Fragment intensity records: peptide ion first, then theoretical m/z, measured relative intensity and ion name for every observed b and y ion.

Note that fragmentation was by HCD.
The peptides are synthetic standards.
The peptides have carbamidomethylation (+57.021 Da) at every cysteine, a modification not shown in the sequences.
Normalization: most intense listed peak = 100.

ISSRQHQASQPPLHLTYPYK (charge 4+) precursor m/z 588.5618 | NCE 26
BEGIN PEAKS
746.719=100 [y19(3+)]
419.220=55 [b7(2+)]
614.840=45 [y10(2+)]
562.284=38 [b10(2+)]
717.708=38 [y18(3+)]
757.904=34 [y13(2+)]
523.274=31 [b14(3+)]
709.374=31 [b6]
461.245=28 [y7(2+)]
784.424=28 [y6]
715.879=24 [b13(2+)]
891.474=24 [b16(2+)]
201.123=21 [b2]
407.229=21 [y3]
454.738=21 [b8(2+)]
671.340=21 [y5]
594.652=17 [b16(3+)]
649.006=17 [b17(3+)]
355.191=14 [b6(2+)]
560.969=14 [b15(3+)]
570.292=14 [y4]
722.385=14 [y12(2+)]
498.254=10 [b9(2+)]
548.291=10 [y14(3+)]
659.337=10 [b12(2+)]
681.357=10 [b18(3+)]
821.933=10 [y14(2+)]
921.483=10 [y7]
973.006=10 [b17(2+)]
1228.672=10 [y10]
1123.560=3 [b10]
END PEAKS

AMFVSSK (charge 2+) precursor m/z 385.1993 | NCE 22
BEGIN PEAKS
567.314=100 [y5]
203.085=18 [b2]
321.177=13 [y3]
420.245=13 [y4]
698.354=9 [y6]
284.160=5 [y5(2+)]
349.681=5 [y6(2+)]
234.145=3 [y2]
350.153=2 [b3]
147.113=1 [y1]
END PEAKS

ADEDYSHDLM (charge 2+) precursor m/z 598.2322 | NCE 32
BEGIN PEAKS
187.071=100 [b2]
150.058=62 [y1]
933.322=38 [b8]
602.260=35 [y5]
880.351=35 [y7]
515.228=33 [y4]
765.324=29 [y6]
1009.393=22 [y8]
316.114=13 [b3]
1124.420=13 [y9]
431.141=12 [b4]
1046.406=12 [b9]
263.142=9 [y2]
467.165=5 [b8(2+)]
818.295=3 [b7]
383.165=2 [y6(2+)]
END PEAKS

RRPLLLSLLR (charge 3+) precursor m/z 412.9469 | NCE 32
BEGIN PEAKS
488.319=100 [y4]
175.119=78 [y1]
475.319=62 [b8(2+)]
601.403=62 [y5]
418.777=60 [b7(2+)]
401.287=20 [y3]
531.861=20 [b9(2+)]
540.866=18 [y9(2+)]
714.487=18 [y6]
924.624=15 [y8]
157.108=14 [b2(2+)]
288.203=14 [y2]
318.719=12 [b5(2+)]
375.261=11 [b6(2+)]
262.177=8 [b4(2+)]
313.210=5 [b2]
949.631=4 [b8]
523.346=3 [b4]
827.571=3 [y7]
836.547=3 [b7]
636.430=2 [b5]
201.147=1 [y3(2+)]
244.663=1 [y4(2+)]
301.205=1 [y5(2+)]
749.514=1 [b6]
END PEAKS

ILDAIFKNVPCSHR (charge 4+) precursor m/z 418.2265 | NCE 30
BEGIN PEAKS
656.293=100 [y5]
328.650=35 [y5(2+)]
869.405=32 [y7]
572.788=28 [y9(2+)]
559.241=24 [y4]
722.362=21 [y12(2+)]
175.119=17 [y1]
399.210=15 [y3]
499.253=15 [y8(2+)]
664.848=14 [y11(2+)]
755.362=13 [y6]
227.175=7 [b2]
312.178=7 [y2]
629.330=7 [y10(2+)]
997.500=6 [y8]
1144.568=5 [y9]
413.239=4 [b4]
435.206=2 [y7(2+)]
673.392=2 [b6]
915.530=2 [b8]
419.889=1 [y10(3+)]
443.568=1 [y11(3+)]
END PEAKS